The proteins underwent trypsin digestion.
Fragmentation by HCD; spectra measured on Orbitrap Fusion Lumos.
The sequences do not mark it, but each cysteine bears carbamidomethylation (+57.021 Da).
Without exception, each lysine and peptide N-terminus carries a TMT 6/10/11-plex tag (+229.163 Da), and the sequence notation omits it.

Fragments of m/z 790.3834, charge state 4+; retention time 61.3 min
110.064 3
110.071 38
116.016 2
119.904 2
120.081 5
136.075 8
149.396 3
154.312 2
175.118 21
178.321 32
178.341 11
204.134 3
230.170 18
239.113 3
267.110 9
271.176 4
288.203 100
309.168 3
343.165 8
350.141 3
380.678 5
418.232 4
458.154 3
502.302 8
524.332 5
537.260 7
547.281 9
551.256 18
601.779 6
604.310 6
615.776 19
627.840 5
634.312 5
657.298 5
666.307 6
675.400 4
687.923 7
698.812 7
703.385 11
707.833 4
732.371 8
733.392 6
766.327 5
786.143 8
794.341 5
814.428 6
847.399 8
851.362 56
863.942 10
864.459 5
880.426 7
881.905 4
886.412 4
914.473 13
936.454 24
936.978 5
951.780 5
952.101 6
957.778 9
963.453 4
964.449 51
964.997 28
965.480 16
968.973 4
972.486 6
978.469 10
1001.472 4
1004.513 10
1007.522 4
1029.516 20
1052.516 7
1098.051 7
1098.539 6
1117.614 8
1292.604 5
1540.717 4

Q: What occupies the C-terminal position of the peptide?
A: It is arginine (R).

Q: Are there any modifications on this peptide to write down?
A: None.

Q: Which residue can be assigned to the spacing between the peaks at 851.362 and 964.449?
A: Taking the difference yields 113.087, in agreement with leucine or isoleucine (L/I), residue mass 113.084.

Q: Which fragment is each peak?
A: 110.071 is imm. H, 120.081 is imm. F, 175.118 is y1, 230.170 is tag ion, 239.113 is internal HE-CO, 267.110 is internal HE, 271.176 is y2-NH3, 288.203 is y2, 309.168 is y5(2+), 418.232 is b2, 502.302 is y4, 547.281 is b3, 551.256 is b8(2+), 615.776 is b9(2+), 634.312 is b4, 657.298 is b10-H2O(2+), 666.307 is b10(2+), 732.371 is y16(3+), 733.392 is y10(2+), 786.143 is parent-NH3(4+), 794.341 is b5, 851.362 is b6, 863.942 is y12(2+), 881.905 is b14-H2O(2+), 886.412 is b19(3+), 914.473 is y13(2+), 936.454 is a7, 957.778 is b21(3+), 964.449 is b7, 964.997 is y14(2+), 1029.516 is y15(2+), 1098.051 is y16(2+)

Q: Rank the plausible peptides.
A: GMESCGIHETTFNSIMKCDVDIR
Assignment confidence: confident, 99%
Other candidates: none found

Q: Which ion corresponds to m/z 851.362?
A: The identity of the m/z 851.362 peak is b6: the first 6 residues (GMESCG), charge 1+.